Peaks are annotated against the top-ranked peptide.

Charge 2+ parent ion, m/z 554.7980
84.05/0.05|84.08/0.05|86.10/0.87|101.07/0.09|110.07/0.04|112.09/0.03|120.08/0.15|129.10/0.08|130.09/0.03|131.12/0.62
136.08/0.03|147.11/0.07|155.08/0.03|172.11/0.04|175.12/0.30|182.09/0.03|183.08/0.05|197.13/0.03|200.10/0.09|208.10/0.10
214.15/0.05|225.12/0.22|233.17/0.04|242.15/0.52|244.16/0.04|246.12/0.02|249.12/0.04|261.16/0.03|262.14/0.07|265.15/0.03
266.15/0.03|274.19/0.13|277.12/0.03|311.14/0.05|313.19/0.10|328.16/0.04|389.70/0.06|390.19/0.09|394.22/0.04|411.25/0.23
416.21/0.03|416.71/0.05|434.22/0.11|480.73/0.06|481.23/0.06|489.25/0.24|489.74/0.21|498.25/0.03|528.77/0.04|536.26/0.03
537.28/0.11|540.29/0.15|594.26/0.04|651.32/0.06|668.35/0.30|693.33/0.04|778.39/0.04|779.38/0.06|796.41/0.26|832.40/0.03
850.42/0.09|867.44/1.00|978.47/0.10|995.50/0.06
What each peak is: 175.12 [y1]; 274.19 [y2]; 411.25 [y3]; 540.29 [y4]; 668.35 [y5]; 796.41 [y6]; 867.44 [y7]; 434.22 [y7++]; 995.50 [y8]; 498.25 [y8++]; 242.15 [b2]; 313.19 [b3]; 394.22 [y3-NH3]; 651.32 [y5-NH3]; 778.39 [y6-H2O]; 779.38 [y6-NH3]; 389.70 [y6-H2O++]; 390.19 [y6-NH3++]; 850.42 [y7-NH3]; 978.47 [y8-NH3]; 489.25 [y8-H2O++]; 489.74 [y8-NH3++]; 225.12 [b2-NH3]; 214.15 [a2]; 172.11 [int QA-CO]; 200.10 [int QA]; 328.16 [int QAQ]; 84.05 [imm. E-H2O]; 86.10 [imm. L/I]; 101.07 [imm. Q]; 110.07 [imm. H]; 112.09 [imm. R-NH3]
ID: LQAQQEHVR
Est. probability: 99%
PTMs: none; Theoretical neutral mass: 1107.5785 Da; Explained intensity: 73%; Cleavages seen: 8 of 8; Source protein: Transcription factor BTF3 homolog (icd-1, Q18885); Location: 13-21; Taxon: Caenorhabditis elegans; Stretches of unproven order: none

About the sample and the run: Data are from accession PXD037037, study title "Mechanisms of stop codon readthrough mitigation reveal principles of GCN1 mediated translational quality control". Species in the dataset: Caenorhabditis elegans and Homo sapiens. The protein sample was treated with trypsin for digestion. The measurements used Q Exactive HF as the mass spectrometer and HCD for fragmentation.